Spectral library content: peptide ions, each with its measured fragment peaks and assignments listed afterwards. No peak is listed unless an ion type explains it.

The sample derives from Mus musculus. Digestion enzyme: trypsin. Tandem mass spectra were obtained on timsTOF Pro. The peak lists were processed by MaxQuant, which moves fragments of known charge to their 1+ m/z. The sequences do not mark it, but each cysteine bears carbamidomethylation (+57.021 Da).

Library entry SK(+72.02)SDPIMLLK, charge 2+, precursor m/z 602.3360
peak 260.1960 17 [y2]
peak 373.2777 13 [y3]
peak 375.1860 30 [b3]
peak 472.2054 12 [b4-H2O]
peak 490.2155 35 [b4]
peak 504.3220 28 [y4]
peak 617.4076 12 [y5]
peak 714.4573 174 [y6]
peak 829.4858 132 [y7]
peak 916.5170 649 [y8]
peak 944.4772 39 [b8]
peak 1057.5571 28 [b9]
peak 1116.6327 68 [y9]
peak 1203.6613 999 [precursor]
Assignment confidence: high

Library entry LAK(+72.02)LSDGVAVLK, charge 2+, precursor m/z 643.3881
peak 385.2428 133 [b3]
peak 430.3030 24 [y4]
peak 498.3267 52 [b4]
peak 585.3530 14 [b5]
peak 586.3905 42 [y6]
peak 634.8799 17 [precursor-NH3++]
peak 701.4104 51 [y7]
peak 788.4497 290 [y8]
peak 901.5339 270 [y9]
peak 1101.6492 261 [y10]
peak 1172.6848 101 [y11]
peak 1285.7657 999 [precursor]
Assignment confidence: high